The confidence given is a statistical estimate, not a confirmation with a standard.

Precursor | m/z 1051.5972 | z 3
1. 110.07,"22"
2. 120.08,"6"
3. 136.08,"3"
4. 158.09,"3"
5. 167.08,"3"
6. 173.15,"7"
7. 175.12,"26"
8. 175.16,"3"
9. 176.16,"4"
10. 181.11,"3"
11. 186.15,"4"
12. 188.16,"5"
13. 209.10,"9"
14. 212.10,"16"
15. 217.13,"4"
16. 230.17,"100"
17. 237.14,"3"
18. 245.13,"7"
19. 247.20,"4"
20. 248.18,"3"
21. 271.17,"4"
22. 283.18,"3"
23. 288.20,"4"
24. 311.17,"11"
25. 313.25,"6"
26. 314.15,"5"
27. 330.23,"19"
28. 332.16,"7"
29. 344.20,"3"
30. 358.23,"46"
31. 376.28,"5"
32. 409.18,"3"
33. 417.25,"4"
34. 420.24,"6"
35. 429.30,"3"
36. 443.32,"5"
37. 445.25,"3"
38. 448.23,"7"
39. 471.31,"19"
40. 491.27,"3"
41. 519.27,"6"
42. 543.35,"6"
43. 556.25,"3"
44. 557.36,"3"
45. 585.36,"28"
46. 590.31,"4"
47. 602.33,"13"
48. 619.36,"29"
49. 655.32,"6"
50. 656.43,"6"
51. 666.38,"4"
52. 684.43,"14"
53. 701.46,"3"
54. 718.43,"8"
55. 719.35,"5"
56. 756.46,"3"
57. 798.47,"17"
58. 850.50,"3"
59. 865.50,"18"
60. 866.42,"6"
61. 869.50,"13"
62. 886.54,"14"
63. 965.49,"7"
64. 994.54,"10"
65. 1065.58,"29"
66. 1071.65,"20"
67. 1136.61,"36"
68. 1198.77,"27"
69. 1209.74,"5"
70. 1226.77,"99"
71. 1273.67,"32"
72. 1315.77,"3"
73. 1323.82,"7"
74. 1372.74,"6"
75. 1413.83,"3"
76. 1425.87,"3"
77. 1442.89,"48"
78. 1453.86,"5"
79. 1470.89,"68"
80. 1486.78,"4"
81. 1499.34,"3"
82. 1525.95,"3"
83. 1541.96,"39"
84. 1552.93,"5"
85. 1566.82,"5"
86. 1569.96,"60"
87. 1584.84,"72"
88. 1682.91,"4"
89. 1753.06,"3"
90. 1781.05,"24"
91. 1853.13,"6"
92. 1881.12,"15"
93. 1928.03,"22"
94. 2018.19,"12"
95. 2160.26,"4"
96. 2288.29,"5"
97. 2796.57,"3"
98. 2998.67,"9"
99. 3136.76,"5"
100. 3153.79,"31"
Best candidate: [+229.1629]-QLNVNAK[+229.1629]PFVPNVHAAEFVPSFLR
Reliability: secure, 99%
Molecular formula: C142[13C]8H232N36[15N]2O36; Calculated mass: 3151.7701 Da; Mass error: -0.1 ppm; Matched intensity: 76%; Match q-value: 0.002; Observed mass: 3151.770 Da; Order not shown by the fragments: P20-F22
Matched peaks:
- 175.12: y1
- 288.20: y2
- 619.36: y5
- 718.43: y6
- 865.50: y7
- 994.54: y8
- 1065.58: y9
- 1136.61: y10
- 1273.67: y11
- 1372.74: y12
- 1486.78: y13
- 1682.91: y15
- 358.23: b1
- 471.31: b2
- 585.36: b3
- 684.43: b4
- 798.47: b5
- 869.50: b6
- 1226.77: b7
- 1323.82: b8
- 1470.89: b9
- 1569.96: b10
- 1781.05: b12
- 2288.29: b17
- 158.09: y1-NH3
- 271.17: y2-NH3
- 602.33: y5-NH3
- 1566.82: y14-NH3
- 1209.74: b7-NH3
- 1453.86: b9-NH3
- 1552.93: b10-NH3
- 330.23: a1
- 443.32: a2
- 557.36: a3
- 656.43: a4
- 1198.77: a7
- 1442.89: a9
- 1541.96: a10
- 1753.06: a12
- 181.11: internal HA-CO
- 209.10: internal HA
- 212.10: internal PN
- 217.13: internal PF-CO
- 237.14: internal VH
- 245.13: internal PF
- 311.17: internal VPN
- 314.15: internal PSF-H2O
- 332.16: internal PSF
- 344.20: internal PFV
- 409.18: internal HAAE
- 429.30: internal AK[+229.1629]
- 445.25: internal PSFL
- 448.23: internal PNVH
- 519.27: internal PNVHA
- 543.35: internal NAK[+229.1629]
- 590.31: internal PNVHAA
- 701.46: internal K[+229.1629]PFV
- 110.07: Imm-H
- 120.08: Imm-F
- 230.17: cleaved tag

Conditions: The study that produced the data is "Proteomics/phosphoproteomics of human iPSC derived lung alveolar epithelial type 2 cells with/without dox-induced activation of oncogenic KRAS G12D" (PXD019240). The sample was sourced from Homo sapiens. Sample conditions: strain: iPSC line with NKX2-1 GFP and SFTPC tdTomato reporters; material: iPSC-derived alveolar epithelial type 2 cells; genotype: doxycycline-inducible KRAS G12D in AAVS1; extract: whole proteome; tmt mix: doxycycline vs vehicle. Proteins were digested with trypsin. Acquisition instrument: Q Exactive HF-X. Multiply charged fragments may be listed at their singly charged m/z, since the data were charge-deconvoluted.